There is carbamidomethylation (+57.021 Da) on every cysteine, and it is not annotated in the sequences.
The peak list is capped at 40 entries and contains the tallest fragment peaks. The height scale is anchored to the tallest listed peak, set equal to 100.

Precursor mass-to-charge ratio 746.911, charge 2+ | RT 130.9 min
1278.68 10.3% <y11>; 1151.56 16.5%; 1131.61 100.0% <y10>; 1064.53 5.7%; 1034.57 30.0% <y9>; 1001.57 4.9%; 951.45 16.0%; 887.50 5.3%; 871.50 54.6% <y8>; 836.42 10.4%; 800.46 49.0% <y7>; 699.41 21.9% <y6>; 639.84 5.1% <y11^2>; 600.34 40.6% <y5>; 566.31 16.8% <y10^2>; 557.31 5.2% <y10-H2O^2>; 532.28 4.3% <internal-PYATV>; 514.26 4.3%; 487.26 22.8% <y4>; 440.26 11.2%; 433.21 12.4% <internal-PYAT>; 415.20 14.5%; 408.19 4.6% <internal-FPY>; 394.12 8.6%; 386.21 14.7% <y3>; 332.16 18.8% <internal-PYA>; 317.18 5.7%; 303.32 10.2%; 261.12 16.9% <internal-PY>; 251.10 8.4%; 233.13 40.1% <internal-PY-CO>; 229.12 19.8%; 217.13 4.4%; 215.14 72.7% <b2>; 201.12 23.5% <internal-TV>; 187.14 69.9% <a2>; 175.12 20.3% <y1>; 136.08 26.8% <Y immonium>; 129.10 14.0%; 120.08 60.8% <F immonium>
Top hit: TLFPYATVITPNR (prob. 70%); TLFPYATLVTPNR (prob. 25%)
Different peptides fit this precursor.

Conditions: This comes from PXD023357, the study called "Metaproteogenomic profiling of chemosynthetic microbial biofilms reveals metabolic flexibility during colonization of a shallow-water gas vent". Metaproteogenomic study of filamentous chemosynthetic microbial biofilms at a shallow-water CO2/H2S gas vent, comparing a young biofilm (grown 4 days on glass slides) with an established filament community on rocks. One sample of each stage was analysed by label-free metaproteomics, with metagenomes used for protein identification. Sample conditions: organism: microbial mat metagenome (Epsilon- and Gammaproteobacteria); material: filamentous microbial biofilm; setting: shallow-water marine gas vent, about 3 m depth; extract: total protein, Laemmli buffer and urea, in-gel trypsin digest; method: label-free nanoLC-MS/MS, C18, Q Exactive HF, data-dependent acquisition. Peptides were generated by digestion with trypsin.